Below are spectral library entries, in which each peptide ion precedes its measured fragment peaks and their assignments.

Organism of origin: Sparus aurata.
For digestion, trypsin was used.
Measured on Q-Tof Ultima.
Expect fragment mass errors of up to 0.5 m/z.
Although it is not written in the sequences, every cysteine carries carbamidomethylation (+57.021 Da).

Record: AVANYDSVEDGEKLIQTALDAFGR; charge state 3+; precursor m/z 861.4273
171.12, 0.14 <b2+>
186.09, 0.10
242.16, 0.15 <b3+>
250.12, 0.10
278.12, 0.12
284.12, 0.09
304.14, 0.10
311.18, 0.11
349.16, 0.11
356.20, 0.08 <b4+>
379.22, 0.10 <y3+>
393.15, 0.08
403.19, 0.09
413.16, 0.08
428.27, 0.08
431.17, 0.12
447.17, 0.11
450.26, 1.00 <y4+>
464.19, 0.09
474.25, 0.13
565.29, 0.33 <y5+>
654.33, 0.11
678.38, 0.32 <y6+>
749.41, 0.37 <y7+>
850.46, 0.62 <y8+>
960.51, 0.22 <y9-H2O+>
961.50, 0.24 <y9-NH3+>
978.52, 0.75 <y9+>
1091.61, 0.73 <y10+>
1204.70, 0.49 <y11+>
1332.79, 0.27 <y12+>
1518.85, 0.31 <y14+>
1633.88, 0.18 <y15+>
1762.92, 0.22 <y16+>
1862.00, 0.10 <y17+>
1949.05, 0.20 <y18+>
2064.06, 0.23 <y19+>
2227.11, 0.13 <y20+>
2341.15, 0.08 <y21+>
2413.23, 0.09
Confidence in the match: very high, 99%